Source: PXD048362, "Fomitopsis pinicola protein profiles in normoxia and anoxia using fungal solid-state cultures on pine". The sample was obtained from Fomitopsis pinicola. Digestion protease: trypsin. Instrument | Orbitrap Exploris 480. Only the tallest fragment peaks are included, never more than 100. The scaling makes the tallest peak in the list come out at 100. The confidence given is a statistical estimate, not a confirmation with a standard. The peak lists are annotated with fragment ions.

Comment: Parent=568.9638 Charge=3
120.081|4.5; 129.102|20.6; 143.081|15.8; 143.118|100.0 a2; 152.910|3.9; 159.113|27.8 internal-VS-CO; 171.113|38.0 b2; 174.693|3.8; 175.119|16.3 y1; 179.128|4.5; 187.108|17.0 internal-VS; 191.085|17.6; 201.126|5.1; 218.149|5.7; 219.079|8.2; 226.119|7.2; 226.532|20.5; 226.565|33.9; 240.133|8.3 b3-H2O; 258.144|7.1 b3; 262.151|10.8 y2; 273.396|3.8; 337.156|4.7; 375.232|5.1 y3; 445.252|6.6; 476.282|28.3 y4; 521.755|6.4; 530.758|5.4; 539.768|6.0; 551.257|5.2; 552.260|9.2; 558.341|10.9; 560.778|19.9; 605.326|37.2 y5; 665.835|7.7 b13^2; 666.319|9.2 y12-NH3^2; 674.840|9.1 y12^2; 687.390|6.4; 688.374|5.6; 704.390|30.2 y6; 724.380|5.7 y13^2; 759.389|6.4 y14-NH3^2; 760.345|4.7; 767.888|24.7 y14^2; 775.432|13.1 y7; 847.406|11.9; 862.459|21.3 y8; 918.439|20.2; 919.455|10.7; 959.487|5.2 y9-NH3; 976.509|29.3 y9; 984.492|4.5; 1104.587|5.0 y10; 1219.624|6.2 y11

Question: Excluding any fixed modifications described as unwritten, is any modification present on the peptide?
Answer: Negative.

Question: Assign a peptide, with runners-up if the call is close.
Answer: AVSVEDKNSAVETISR
How sure: 99%
Lower-ranked matches: none in contention

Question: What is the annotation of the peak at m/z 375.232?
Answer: At m/z 375.232 the ion is y3, which denotes the last 3 residues (ISR), charge 1+.